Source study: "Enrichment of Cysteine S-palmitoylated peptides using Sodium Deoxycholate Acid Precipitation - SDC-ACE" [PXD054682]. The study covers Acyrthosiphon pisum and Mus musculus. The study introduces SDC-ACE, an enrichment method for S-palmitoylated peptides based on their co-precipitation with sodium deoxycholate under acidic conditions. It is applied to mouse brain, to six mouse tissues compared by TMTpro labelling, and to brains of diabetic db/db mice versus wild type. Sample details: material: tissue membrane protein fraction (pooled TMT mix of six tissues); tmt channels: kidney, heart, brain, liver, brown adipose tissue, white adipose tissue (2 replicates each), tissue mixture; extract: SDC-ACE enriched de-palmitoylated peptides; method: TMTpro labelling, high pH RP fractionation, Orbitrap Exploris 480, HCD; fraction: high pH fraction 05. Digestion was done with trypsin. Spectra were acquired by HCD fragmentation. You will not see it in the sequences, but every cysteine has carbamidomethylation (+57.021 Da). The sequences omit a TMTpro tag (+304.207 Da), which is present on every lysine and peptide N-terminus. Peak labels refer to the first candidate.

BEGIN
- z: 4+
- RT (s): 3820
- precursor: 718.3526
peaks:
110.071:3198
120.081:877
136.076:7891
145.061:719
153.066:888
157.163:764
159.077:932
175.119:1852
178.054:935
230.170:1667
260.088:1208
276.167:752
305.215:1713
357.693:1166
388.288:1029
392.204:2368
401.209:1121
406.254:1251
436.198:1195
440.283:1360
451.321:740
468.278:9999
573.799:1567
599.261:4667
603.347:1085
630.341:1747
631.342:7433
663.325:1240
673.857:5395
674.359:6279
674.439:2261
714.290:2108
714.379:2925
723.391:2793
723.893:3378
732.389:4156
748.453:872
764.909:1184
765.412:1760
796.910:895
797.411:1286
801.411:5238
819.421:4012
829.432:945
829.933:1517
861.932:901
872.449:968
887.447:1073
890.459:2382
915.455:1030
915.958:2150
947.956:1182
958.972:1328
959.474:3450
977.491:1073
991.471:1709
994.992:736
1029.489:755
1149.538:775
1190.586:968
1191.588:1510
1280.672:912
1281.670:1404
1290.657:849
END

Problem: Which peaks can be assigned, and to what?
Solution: Imm-Y at 136.08, SG internal at 145.06, SA internal at 159.08, y1 at 175.12, SGD internal at 260.09, y2 at 276.17, intact tag at 305.22, y3 at 436.20, a1 at 440.28, b1 at 468.28, y6 2+ at 573.80, y4 at 599.26, a2 at 603.35, y7 2+ at 630.34, b2 at 631.34, y8 2+ at 673.86, y8 2+ isotope at 674.36, y5 at 714.29, b3-H2O at 714.38, y9 2+ at 723.39, y9 2+ isotope at 723.89, b3 at 732.39, SLKD internal at 748.45, y10-CH4SO 2+ at 764.91, y10-CH4SO 2+ isotope at 765.41, y10 2+ at 796.91, y10 2+ isotope at 797.41, b4-H2O at 801.41, b4 at 819.42, b5-H2O at 872.45, b5 at 890.46, b6-H2O at 959.47, b6 at 977.49, b8 at 1149.54

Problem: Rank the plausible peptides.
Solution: YYTSASGDEM[+15.9949]VSLKDYCTR
Assignment confidence: firm, 99%

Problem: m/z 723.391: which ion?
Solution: What appears at m/z 723.391 is y9 2+, namely the last 9 residues (VSLKDYCTR), charge 2+.

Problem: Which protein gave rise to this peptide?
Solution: Heat shock protein HSP 90-alpha (Hsp90aa1, P07901, Mus musculus), residues 466 to 484.

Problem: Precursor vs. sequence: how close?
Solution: A theoretical m/z of 718.3513 puts the error at +1.9 ppm.

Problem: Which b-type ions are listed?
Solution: b1, b2, b3, b4, b5, b6 and b8.